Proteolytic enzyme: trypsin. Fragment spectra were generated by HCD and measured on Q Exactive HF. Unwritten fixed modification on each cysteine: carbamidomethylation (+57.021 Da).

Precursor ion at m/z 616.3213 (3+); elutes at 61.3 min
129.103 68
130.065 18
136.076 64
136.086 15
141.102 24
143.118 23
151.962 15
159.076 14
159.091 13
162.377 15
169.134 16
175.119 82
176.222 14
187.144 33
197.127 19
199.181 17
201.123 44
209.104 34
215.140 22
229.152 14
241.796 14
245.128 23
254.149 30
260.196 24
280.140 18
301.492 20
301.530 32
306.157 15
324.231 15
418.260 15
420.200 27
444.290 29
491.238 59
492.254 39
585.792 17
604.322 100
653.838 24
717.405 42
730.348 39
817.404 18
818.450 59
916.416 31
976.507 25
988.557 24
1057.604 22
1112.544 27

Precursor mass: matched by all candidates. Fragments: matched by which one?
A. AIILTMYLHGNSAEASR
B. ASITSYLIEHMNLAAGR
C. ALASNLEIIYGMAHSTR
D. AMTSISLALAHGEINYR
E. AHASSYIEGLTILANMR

E, that is, AHASSYIEGLTILANMR. Matched b and y ions per candidate: 1 for A, 2 for B, 1 for C, 1 for D and 12 for E.

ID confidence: 99%
Identified fragments: 604.322 is y5+, 175.119 is y1+, 136.076 is immonium Y, 491.238 is y4+, 818.450 is y7+, 717.405 is y6+, 730.348 is b7+, 209.104 is b2+, 187.144 is internal-LT-CO, 916.416 is b9+, 1112.544 is b11-H2O+, 420.200 is y3+, 988.557 is y9+, 215.140 is internal-LT, 197.127 is internal-LT-H2O, 280.140 is b3+, 306.157 is y2+, 159.076 is internal-AS